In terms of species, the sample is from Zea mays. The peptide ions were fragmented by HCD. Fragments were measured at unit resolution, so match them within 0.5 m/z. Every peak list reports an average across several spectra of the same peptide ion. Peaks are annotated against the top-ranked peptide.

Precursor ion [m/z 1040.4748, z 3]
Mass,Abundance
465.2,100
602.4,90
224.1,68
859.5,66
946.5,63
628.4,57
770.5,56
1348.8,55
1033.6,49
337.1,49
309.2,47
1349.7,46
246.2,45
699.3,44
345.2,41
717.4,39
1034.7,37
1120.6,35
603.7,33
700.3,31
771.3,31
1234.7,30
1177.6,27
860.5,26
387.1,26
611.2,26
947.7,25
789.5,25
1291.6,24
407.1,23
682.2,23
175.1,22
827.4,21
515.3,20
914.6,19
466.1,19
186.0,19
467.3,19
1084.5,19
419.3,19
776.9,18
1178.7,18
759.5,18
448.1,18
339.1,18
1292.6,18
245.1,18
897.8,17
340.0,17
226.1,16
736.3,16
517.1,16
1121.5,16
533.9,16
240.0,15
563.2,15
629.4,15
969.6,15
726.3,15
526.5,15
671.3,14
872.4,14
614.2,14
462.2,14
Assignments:
  175.1 y1+ +R
  246.2 y2+ +A
  345.2 y3+ +V
  515.3 y5+ +GL
  602.4 y6+ +S
  717.4 y7+ +D
  859.5 y9+ +AA
  946.5 y10+ +S
  1033.6 y11+ +S
  1120.6 y12+ +S
  1177.6 y13+ +G
  1234.7 y14+ +G
  1291.6 y15+ +G
  1348.8 y16+ +G
  897.8 y20++
  969.6 y22++ +GS
  563.2 b5+
  726.3 b6+ +Y
  224.1 b3-H3PO4+
  465.2 b5-H3PO4+
  628.4 b6-H3PO4+
  827.4 b9-H3PO4+
  1084.5 b12-H3PO4+
  770.5 b8-H3PO4+ or y8-H2O+
  466.1 b5-H3PO4+ M+1
  629.4 b6-H3PO4+ M+1
  860.5 y9+ M+1
  947.7 y10+ M+1
  1034.7 y11+ M+1
  1121.5 y12+ M+1
  1178.7 y13+ M+1
  1292.6 y15+ M+1
  1349.7 y16+ M+1
Best candidate: S[+79.9663]GPLQYAAGSGLGSLM[+15.9949]GQGGGGSSSAADSGLVAR [very high]
Chemical formula: C124H204N39O51PS
Theoretical neutral mass: 3118.4027 Da